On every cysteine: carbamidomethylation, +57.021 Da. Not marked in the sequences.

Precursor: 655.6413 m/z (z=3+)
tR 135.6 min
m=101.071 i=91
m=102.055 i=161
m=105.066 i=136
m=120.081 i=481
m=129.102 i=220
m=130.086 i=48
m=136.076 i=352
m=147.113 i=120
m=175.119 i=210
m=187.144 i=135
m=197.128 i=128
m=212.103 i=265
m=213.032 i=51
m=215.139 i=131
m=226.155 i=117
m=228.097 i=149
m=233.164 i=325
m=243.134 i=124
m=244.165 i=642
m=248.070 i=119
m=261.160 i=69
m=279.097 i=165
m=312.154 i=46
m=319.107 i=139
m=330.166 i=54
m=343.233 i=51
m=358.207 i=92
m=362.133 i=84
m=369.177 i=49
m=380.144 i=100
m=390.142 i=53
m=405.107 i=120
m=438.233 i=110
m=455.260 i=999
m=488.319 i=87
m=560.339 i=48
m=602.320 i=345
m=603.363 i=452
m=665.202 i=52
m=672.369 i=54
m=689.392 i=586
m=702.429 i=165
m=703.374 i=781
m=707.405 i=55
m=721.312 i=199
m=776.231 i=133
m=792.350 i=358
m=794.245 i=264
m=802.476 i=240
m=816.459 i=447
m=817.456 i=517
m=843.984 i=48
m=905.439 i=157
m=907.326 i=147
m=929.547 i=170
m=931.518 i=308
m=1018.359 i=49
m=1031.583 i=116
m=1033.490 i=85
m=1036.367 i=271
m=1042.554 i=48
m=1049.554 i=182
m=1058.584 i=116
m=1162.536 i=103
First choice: SCAACDELELLTFPNPK
Assignment confidence: 99%
Chemical formula: C84H133N21O29S2 | Theoretical neutral mass: 1963.9019 Da | Mass error: +0.1 ppm | Matched intensity: 52% | Backbone bonds with an ion: 13 of 16 | Observed mass: 1963.902 Da | Stretches of unproven order: S1-C2, C5-D6, T12-F13
Peak assignments: E immonium at 102.06; F immonium at 120.08; y1-H2O at 129.10; y1-NH3 at 130.09; y1 at 147.11; internal-LT-CO at 187.14; internal-LT-H2O at 197.13; internal-PN at 212.10; internal-LT at 215.14; y2-H2O at 226.16; internal-EL at 243.13; y2 at 244.17; b2 at 248.07; b3 at 319.11; y3 at 358.21; b4 at 390.14; internal-CDE at 405.11; y4-NH3 at 438.23; y4 at 455.26; b6 at 665.20; y6 at 703.37; b7-H2O at 776.23; b7 at 794.25; y7 at 816.46; b8 at 907.33; y8 at 929.55; b9-H2O at 1018.36; b9 at 1036.37; y9 at 1058.58

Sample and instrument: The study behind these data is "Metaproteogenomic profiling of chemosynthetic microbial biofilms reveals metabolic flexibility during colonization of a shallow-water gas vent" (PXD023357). Sample details: organism: microbial mat metagenome (Epsilon- and Gammaproteobacteria); material: filamentous microbial biofilm; setting: shallow-water marine gas vent, about 3 m depth; extract: total protein, Laemmli buffer and urea, in-gel trypsin digest; method: label-free nanoLC-MS/MS, C18, Q Exactive HF, data-dependent acquisition. The proteins underwent trypsin digestion.